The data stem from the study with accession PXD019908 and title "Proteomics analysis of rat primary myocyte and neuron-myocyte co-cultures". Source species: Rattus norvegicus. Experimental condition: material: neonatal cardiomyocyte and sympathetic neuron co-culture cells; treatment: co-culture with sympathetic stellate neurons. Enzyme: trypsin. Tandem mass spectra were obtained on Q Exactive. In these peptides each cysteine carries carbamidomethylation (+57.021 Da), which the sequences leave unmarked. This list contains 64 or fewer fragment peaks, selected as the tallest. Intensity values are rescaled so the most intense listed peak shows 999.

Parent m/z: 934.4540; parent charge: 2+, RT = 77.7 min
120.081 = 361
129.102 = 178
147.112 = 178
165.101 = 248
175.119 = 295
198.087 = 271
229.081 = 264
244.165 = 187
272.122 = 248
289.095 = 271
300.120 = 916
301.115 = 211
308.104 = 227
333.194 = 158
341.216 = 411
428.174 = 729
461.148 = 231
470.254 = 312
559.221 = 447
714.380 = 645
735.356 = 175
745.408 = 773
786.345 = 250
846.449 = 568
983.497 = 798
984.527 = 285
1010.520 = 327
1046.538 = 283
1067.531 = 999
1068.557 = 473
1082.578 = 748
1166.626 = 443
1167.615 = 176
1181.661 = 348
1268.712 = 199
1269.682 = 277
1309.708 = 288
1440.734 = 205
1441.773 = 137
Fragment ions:
y1 175.119
y6 745.408
y7 846.449
y8 983.497
y9 1082.578
y10 1181.661
y11 1309.708
y12 1440.734
b2 229.081
b3 300.120
b4 428.174
b5 559.221
b7 786.345
a3 272.122
Call: (+42.01)-ADAQMQVVHTPTIQMR (prob. 0.90)
PTMs: acetylation on the N-terminus | Chemical formula: C78H130N24O25S2 | Monoisotopic mass: 1866.9080 Da | Bonds covered: 10 of 15 | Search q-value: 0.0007 | Observed mass: 1866.893 Da | Order taken from the database: A1-D2, P11-M15